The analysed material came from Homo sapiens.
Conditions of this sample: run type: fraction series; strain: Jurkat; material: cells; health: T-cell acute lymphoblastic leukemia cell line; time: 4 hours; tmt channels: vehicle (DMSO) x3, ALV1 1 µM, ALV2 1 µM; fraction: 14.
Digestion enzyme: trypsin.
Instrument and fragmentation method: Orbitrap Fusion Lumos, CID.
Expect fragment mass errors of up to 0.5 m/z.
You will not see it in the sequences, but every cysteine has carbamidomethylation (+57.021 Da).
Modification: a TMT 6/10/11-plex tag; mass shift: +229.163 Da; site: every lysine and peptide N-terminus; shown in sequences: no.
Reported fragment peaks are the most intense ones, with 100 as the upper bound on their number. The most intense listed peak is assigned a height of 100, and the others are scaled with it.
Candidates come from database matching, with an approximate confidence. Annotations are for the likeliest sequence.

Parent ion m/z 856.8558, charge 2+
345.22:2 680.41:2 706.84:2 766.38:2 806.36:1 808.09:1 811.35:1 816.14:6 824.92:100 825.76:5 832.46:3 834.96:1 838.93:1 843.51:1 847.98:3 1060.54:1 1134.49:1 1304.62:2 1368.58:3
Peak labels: {"345.22": "b1", "680.41": "b4", "843.51": "b5", "847.98": "prec-H2O++", "1060.54": "b7", "1304.62": "b9-NH3", "1368.58": "y11"}
First choice: DSFTYGCNM[Oxidation]CGR
Assignment confidence: 90%
Runners-up: -
Calculated monoisotopic mass: 1711.6956 Da; Precursor error: +0.9 ppm; Intensity explained: 10%; Bond coverage: 4 of 11; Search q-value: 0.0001; From protein: Zinc finger protein 217 (ZNF217, O75362); Location: 152-163; Protein's organism: Homo sapiens; Neutral mass: 1711.697 Da